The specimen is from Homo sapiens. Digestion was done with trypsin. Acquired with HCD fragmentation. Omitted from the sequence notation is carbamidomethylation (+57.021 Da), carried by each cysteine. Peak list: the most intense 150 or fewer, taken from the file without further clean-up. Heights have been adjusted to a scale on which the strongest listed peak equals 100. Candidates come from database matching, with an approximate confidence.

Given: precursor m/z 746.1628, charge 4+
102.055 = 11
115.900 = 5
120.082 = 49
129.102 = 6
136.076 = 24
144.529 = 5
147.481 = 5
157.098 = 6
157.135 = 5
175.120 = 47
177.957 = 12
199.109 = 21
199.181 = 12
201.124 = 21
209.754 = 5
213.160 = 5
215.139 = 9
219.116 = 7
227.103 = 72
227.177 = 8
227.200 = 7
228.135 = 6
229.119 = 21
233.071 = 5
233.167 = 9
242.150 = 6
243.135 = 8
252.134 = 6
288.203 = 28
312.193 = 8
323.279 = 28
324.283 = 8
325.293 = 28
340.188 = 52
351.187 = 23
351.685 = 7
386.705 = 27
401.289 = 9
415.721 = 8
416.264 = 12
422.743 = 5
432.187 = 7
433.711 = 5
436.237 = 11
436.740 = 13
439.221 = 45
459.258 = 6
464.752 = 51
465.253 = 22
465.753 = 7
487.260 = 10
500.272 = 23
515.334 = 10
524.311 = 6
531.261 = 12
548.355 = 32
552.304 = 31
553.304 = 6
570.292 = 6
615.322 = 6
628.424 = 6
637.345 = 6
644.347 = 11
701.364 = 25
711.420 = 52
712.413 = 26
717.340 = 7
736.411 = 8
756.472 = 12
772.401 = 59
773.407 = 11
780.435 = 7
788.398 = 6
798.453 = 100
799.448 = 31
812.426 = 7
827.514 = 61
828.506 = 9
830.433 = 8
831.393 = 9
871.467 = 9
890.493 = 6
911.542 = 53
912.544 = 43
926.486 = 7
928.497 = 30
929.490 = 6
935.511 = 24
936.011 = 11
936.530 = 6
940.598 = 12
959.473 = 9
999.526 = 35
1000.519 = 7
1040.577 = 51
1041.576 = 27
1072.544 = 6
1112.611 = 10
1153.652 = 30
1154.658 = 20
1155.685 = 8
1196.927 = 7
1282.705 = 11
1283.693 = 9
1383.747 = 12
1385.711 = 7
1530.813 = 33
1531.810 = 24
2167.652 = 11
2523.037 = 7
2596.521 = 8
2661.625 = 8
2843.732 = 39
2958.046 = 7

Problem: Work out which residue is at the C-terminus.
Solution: Arginine, i.e. R.

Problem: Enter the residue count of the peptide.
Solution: Residues: 27.

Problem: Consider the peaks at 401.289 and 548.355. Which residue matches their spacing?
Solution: The gap amounts to 147.066; the matching residue is phenylalanine (F) at residue mass 147.068.

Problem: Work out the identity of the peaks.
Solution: 175.120: y1; 288.203: y2; 401.289: y3; 548.355: y4; 711.420: y5; 798.453: y6; 911.542: y7; 1040.577: y8; 1153.652: y9; 1282.705: y10; 1383.747: y11; 1530.813: y12; 935.511: y15^2+; 432.187: b4; 531.261: b5; 644.347: b6; 701.364: b7; 772.401: b8; 871.467: b9; 928.497: b10; 999.526: b11; 1112.611: b12; 780.435: y6-H2O; 926.486: y15-H2O^2+; 219.116: a2; 129.102: internal-VG-CO; 157.098: internal-VG; 199.109: internal-PE-CO; 199.181: internal-LL-CO; 201.124: internal-IS; 213.160: internal-VL; 215.139: internal-EI-CO; 227.103: internal-PE; 227.177: internal-LL; 228.135: internal-QV; 242.150: internal-LGA; 243.135: internal-EI; 340.188: internal-LPE; 717.340: internal-PEIFTE; 102.055: imm E; 120.082: imm F; 136.076: imm Y; 773.407: b8 iso1; 912.544: y7 iso1; 936.011: y15^2+ iso1; 1041.576: y8 iso1; 1154.658: y9 iso1; 1531.810: y12 iso1

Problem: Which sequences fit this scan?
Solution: M[Oxidation]VGQVLGAVGALPEIFTELEISYFLLR [0.99]

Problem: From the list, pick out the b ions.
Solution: b4, b5, b6, b7, b8, b9, b10, b11 and b12.

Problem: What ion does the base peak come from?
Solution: m/z 798.453 is assigned as y6, that is, the last 6 residues (SYFLLR), charge 1+.